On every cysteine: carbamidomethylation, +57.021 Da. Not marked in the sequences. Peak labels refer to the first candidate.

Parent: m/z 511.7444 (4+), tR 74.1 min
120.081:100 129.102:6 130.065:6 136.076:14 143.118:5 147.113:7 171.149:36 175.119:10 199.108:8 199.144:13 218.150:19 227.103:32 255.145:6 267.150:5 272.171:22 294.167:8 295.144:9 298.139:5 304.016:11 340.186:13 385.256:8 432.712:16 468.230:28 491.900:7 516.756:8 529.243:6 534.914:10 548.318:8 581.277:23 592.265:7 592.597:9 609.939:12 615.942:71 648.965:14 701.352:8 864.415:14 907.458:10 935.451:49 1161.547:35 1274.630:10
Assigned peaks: y1 +R (175.119), y2 +P (272.171), y3 +I (385.256), y4 +Y (548.318), b2 +VV (199.144), y2-17 (255.145), a2 (171.149), imm. F (120.081), imm. Y (136.076)
Proposed peptides:
* VVAGDEWLFEGPGTYIPR, carrying a calcium ion in place of two protons (+37.947 Da) at an undetermined site	toss-up

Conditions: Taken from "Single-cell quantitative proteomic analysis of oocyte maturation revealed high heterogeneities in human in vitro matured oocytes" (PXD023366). Origin (species): Homo sapiens. The protein sample was treated with trypsin for digestion. MS instrument: Q Exactive HF | fragmentation: HCD.